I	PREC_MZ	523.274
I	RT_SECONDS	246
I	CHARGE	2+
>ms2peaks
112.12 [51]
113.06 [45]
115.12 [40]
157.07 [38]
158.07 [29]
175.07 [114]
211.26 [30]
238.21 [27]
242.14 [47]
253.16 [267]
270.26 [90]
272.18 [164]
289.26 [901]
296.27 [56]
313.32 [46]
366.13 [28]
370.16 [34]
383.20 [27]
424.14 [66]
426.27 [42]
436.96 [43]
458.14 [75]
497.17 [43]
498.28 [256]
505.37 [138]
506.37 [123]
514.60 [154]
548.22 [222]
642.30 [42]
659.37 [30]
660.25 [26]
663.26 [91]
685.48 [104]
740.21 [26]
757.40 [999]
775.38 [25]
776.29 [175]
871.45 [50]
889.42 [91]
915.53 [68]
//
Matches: {"LRLDGSDNR": "99%"}
Chemical formula: C41H72N16O16
Matched intensity: 74%
Neutral mass: 1044.533 Da
Fragment assignments: 175.07: y1, 289.26: y2, 548.22: y5, 663.26: y6, 776.29: y7, 270.26: b2, 383.20: b3, 498.28: b4, 642.30: b6, 757.40: b7, 871.45: b8, 157.07: y1-18, 272.18: y2-17, 253.16: b2-17, 366.13: b3-17, 242.14: a2, 514.60: prec-18^2

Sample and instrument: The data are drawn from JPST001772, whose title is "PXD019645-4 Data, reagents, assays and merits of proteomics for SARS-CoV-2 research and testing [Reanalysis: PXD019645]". Digestion protease: trypsin. Analysis was carried out on Orbitrap Fusion Lumos. Low-resolution MS/MS; allow 0.5 m/z on fragment masses.